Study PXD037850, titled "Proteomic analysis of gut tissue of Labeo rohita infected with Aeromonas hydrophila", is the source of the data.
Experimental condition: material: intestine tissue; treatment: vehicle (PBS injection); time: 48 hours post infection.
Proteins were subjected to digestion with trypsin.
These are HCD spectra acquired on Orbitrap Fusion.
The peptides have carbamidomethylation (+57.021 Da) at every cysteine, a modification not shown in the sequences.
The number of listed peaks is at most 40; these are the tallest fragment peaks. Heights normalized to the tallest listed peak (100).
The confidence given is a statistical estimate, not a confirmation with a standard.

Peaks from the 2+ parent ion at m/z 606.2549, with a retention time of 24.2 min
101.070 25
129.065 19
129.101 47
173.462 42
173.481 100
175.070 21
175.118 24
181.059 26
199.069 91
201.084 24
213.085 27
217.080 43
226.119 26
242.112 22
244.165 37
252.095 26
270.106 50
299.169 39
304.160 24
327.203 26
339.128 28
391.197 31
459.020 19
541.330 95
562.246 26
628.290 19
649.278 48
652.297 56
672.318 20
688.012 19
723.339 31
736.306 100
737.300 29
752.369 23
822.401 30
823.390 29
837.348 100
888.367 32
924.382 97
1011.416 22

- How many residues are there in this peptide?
  11 amino acid residues.

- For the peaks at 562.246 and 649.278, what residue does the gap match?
  They sit 87.032 apart, and that matches serine (S) (residue mass 87.032).

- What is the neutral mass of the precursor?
  1210.495 Da, found by subtracting 1.00728 from the m/z and multiplying the difference by 2.

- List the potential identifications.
  - [Acetyl]-ASSSTSSEEER | very strong

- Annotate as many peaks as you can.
  175.118 → y1
304.160 → y2
562.246 → y4
649.278 → y5
736.306 → y6
837.348 → y7
924.382 → y8
1011.416 → y9
201.084 → b2
270.106 → b3-H2O

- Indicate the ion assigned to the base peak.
  The identity of the m/z 736.306 peak is y6: the last 6 residues (SSEEER), charge 1+.

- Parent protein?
  Rho-related GTP-binding protein RhoG (ROHU_015839, A0A498NIJ4), residues 2 to 12 (shared; other genes: 1).